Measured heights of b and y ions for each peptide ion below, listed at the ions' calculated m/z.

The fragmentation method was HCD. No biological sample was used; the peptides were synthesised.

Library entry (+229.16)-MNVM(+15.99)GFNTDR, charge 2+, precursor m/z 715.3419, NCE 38
175.119, 100 y1
290.146, 13 y2
361.211, 25 b1
391.194, 5 y3
475.254, 33 b2
505.237, 3 y4
574.322, 25 b3
652.305, 4 y5
709.326, 13 y6
721.357, 5 b4
778.379, 4 b5
925.447, 2 b6
1039.490, 1 b7
1069.473, 1 y9
1255.565, 1 b9

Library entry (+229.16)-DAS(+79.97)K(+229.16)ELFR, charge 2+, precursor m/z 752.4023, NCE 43
175.119, 100 y1
322.187, 22 y2
345.197, 75 b1
416.234, 20 b2
435.271, 43 y3
461.290, 4 y5++
564.314, 10 y4
921.572, 4 y5

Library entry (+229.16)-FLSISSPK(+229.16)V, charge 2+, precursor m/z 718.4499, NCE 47
377.239, 100 b1
475.344, 9 y2
490.323, 47 b2
572.397, 56 y3
577.355, 65 b3
659.429, 13 y4
690.439, 14 b4
746.461, 11 y5
777.471, 13 b5
859.545, 2 y6
864.503, 5 b6
946.577, 2 y7
1059.661, 2 y8

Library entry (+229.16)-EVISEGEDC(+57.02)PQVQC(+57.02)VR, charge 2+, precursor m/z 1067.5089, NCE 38
175.119, 21 y1
274.187, 6 y2
359.213, 100 b1
434.218, 6 y3
458.281, 80 b2
562.277, 10 y4
571.365, 43 b3
658.397, 19 b4
661.345, 8 y5
787.440, 17 b5
789.404, 3 y6
844.461, 8 b6
886.456, 23 y7
973.504, 8 b7
1046.487, 81 y8
1088.531, 25 b8
1161.514, 13 y9
1248.562, 15 b9
1290.557, 4 y10
1347.578, 24 y11
1473.673, 5 b11
1476.621, 9 y12
1563.653, 27 y13
1676.737, 9 y14
1775.805, 9 y15

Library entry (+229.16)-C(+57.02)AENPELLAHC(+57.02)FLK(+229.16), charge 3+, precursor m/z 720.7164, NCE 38
376.276, 87 y1
390.201, 17 b1
398.733, 3 y4++
461.238, 14 b2
467.263, 37 y5++
489.360, 47 y2
502.781, 7 y6++
559.323, 3 y7++
590.281, 31 b3
615.865, 2 y8++
636.428, 54 y3
682.845, 4 b10++
704.323, 100 b4
728.913, 4 y10++
762.860, 3 b11++
796.459, 60 y4
801.376, 3 b5
836.395, 1 b12++
930.419, 47 b6
933.518, 22 y5
1004.555, 17 y6
1043.503, 24 b7
1117.639, 5 y7
1156.587, 12 b8
1227.624, 13 b9
1230.723, 2 y8
1456.818, 1 y10

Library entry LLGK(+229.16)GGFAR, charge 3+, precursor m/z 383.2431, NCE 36
175.119, 36 y1
227.175, 6 b2
246.156, 4 y2
393.224, 3 y3
432.766, 9 y6++
450.246, 3 y4
461.277, 100 y7++
487.305, 5 b8++
507.267, 17 y5
517.819, 26 y8++

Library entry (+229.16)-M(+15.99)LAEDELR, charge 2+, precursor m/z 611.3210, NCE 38
175.119, 55 y1
288.203, 100 y2
377.206, 7 b1
417.246, 55 y3
490.290, 5 b2
532.273, 13 y4
561.327, 4 b3
661.315, 4 y5
690.369, 3 b4
732.352, 15 y6
805.396, 6 b5
845.436, 15 y7
934.439, 6 b6

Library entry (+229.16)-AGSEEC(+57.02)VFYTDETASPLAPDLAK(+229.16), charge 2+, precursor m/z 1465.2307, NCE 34
301.207, 7 b1
358.229, 4 b2
376.276, 36 y1
445.261, 5 b3
447.313, 17 y2
560.397, 49 y3
574.303, 12 b4
675.424, 1 y4
703.346, 14 b5
772.477, 100 y5
843.514, 30 y6
863.377, 19 b6
956.598, 3 y7
962.445, 26 b7
1053.651, 43 y8
1109.513, 25 b8
1140.683, 17 y9
1211.720, 7 y10
1272.577, 15 b9
1312.767, 5 y11
1373.625, 6 b10
1441.810, 7 y12
1488.651, 12 b11
1556.837, 3 y13
1617.694, 4 b12
1657.885, 4 y14
1718.742, 3 b13
1789.779, 3 b14
1820.948, 2 y15
1876.811, 5 b15
1968.016, 1 y16

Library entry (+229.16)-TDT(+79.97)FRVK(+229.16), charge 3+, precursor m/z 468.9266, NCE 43
316.226, 7 y3++
331.218, 19 b1
376.276, 100 y1
389.760, 29 y4++
446.245, 64 b2
475.344, 76 y2
480.267, 3 y5++
959.528, 3 y5

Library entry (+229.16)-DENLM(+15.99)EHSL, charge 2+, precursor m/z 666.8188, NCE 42
110.071, 100 imm(H)
132.102, 1 y1
219.134, 4 y2
345.197, 12 b1
356.193, 10 y3
474.240, 12 b2
485.235, 1 y4
557.755, 2 b7++
588.283, 56 b3
701.367, 43 b4
848.402, 9 b5
977.445, 6 b6